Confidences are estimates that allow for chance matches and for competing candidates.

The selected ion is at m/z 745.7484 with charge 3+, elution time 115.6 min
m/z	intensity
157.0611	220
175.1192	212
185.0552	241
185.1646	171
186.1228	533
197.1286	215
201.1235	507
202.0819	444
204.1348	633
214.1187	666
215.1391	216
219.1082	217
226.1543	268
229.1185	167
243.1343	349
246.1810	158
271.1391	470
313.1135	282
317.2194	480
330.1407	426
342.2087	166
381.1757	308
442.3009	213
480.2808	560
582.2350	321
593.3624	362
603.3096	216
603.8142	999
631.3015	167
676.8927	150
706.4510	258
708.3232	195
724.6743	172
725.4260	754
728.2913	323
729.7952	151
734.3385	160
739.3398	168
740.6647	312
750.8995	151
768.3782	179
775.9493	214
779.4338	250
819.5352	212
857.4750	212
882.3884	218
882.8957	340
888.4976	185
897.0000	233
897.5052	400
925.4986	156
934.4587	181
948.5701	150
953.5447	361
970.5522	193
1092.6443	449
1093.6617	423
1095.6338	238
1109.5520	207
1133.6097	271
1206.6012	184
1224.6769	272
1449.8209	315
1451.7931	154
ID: SNQLELTPKEFELLLYLGK
Probability correct: 99%
PTMs: none
Chemical formula: C104H167N23O31
Precursor error: +1.6 ppm
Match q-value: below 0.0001
Protein's organism: Bacillus atrophaeus
Precursor neutral mass: 2234.223 Da
Residues the ladder does not order: S1-N2, E5-L6, G18-K19
Identified fragments: y_2 = 204.13, y_3 = 317.22, y_4 = 480.28, y_5 = 593.36, y_6 = 706.45, y_7 = 819.54, y_8 = 948.57, y_9 = 1095.63, y_10 = 1224.68, y_11^2 = 676.89, y_12 = 1449.82, y_12^2 = 725.43, y_13^2 = 775.95, y_15^2 = 897.00, y_16^2 = 953.54, b_2 = 202.08, b_3 = 330.14, y_2-H2O = 186.12, y_15-NH3^2 = 888.50, b_2-NH3 = 185.06, b_3-NH3 = 313.11, b_7-H2O = 768.38, y_15^2 M+1 = 897.51

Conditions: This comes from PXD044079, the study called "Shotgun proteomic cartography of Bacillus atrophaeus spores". The sample was taken from Bacillus atrophaeus ATCC 9372. Sample details: strain: ATCC 9372; material: spores; extract: SDS-PAGE single band, trypsin digest. The protease here was trypsin. The peptides were measured on Q Exactive HF.